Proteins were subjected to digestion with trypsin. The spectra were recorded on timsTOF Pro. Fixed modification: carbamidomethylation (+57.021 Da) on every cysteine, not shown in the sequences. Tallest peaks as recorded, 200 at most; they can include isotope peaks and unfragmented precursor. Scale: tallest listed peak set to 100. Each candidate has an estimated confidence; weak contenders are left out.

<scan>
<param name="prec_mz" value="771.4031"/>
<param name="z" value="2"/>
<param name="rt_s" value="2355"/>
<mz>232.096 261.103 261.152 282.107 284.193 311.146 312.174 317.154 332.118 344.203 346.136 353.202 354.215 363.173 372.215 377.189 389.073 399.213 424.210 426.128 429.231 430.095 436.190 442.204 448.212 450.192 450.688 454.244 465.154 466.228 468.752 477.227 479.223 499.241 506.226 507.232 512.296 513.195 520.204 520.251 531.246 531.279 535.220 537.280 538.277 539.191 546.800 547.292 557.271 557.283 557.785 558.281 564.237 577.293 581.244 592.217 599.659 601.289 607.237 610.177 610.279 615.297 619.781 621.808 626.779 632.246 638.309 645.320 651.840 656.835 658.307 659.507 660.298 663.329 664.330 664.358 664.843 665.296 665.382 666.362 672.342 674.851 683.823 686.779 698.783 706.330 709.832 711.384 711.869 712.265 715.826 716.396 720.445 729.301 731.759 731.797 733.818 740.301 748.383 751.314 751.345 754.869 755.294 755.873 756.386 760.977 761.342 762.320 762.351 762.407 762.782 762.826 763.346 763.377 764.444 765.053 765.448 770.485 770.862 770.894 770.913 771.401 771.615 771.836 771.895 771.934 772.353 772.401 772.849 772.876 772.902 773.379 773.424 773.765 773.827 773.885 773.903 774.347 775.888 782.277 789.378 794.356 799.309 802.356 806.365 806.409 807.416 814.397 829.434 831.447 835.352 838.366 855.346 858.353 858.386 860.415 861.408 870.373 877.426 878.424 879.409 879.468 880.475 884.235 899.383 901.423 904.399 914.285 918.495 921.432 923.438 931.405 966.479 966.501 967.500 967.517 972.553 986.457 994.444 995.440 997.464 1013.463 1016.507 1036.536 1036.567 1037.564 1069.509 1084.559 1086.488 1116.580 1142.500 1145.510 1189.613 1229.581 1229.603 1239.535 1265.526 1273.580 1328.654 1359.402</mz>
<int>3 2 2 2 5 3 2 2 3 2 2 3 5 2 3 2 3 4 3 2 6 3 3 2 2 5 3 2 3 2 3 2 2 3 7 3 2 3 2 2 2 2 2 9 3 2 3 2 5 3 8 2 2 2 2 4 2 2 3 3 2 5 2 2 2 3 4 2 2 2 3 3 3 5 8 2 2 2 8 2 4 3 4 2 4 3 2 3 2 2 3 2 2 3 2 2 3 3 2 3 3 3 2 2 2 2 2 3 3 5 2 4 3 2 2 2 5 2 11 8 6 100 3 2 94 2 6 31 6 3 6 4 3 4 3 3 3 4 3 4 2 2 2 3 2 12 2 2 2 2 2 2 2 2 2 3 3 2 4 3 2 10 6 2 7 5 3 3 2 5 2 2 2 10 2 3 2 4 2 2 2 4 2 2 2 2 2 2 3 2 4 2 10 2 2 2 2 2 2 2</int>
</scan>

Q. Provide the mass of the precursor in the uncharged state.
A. M = (m/z − 1.00728) × 2 = 1540.792 Da.

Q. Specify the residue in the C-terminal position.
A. That is arginine (R).

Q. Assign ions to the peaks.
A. 312.17 is y2 +HR, 537.28 is y4 +PQ, 665.38 is y5 +K, 764.44 is y6 +V, 879.47 is y7 +D, 966.50 is y8 +S, 557.28 is y9^2 +F, 664.33 is y11^2 +VD, 429.23 is b4, 663.33 is b6 +FS, 877.43 is b8 +DV, 520.25 is y4-NH3, 711.87 is y12-H2O^2, 645.32 is b6-H2O, 1084.56 is b10-H2O, 762.41 is p-H2O^2, 771.40 is p^2, 878.42 is b8 13C, 880.48 is y7 13C, 967.50 is y8 13C

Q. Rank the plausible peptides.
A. TLVDFSDVKPQHR [high, 98%]

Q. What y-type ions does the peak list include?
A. y2, y4, y5, y6, y7, y8, y9 and y11.

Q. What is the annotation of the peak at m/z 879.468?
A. Assignment for m/z 879.468: y7, i.e. the last 7 residues (DVKPQHR), charge 1+.

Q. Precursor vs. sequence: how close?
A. Calculation gives m/z 771.4072, hence an error of -5.3 ppm.

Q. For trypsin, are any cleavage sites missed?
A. Zero.